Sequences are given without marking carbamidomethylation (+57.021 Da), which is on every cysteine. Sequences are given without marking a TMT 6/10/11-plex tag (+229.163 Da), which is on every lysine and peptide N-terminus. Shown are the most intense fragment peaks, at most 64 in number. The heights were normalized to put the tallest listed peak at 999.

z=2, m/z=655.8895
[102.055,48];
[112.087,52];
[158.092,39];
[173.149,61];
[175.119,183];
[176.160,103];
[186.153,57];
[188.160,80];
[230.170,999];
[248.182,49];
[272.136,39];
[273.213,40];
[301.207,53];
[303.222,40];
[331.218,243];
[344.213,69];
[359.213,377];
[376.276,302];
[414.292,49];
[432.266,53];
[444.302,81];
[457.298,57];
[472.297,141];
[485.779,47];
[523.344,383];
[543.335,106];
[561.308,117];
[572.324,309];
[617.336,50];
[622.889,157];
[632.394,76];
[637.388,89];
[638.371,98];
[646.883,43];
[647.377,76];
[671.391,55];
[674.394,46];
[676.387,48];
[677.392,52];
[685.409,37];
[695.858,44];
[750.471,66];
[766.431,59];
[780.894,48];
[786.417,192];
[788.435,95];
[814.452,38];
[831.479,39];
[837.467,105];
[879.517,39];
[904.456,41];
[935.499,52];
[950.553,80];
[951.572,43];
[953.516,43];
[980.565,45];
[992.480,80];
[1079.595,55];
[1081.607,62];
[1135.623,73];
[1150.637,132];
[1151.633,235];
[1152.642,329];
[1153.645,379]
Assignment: TTEINFK
Assignment confidence: 0.99
Other possibilities: none
Elemental formula: C54[13C]8H101N11[15N]2O17
Intensity explained: 37%
Backbone bonds with an ion: 6 of 6
Order not fixed by the main ion series: none
Peak assignments: immonium E = 102.06 | whole tag = 230.17 | a1 = 303.22 | b1 = 331.22 | y1 = 376.28 | b2 = 432.27 | y2 = 523.34 | b3 = 561.31 | y3 = 637.39 | prec-H2O++ = 646.88 | prec-NH3++ = 647.38 | b4 = 674.39 | y4 = 750.47 | b5 = 788.44 | y5 = 879.52 | b6 = 935.50 | y6 = 980.57

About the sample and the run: The sample originates from Rattus norvegicus. Recorded for this sample: strain: INS-1E; material: cell lysate; medium: Krebs-Ringer bicarbonate HEPES buffer; multiplexed conditions: high glucose 16.7 mM and low glucose 2.5 mM at 5, 30 and 60 min. Cleavage enzyme: trypsin. The experiment used LTQ Orbitrap Elite as its mass spectrometer.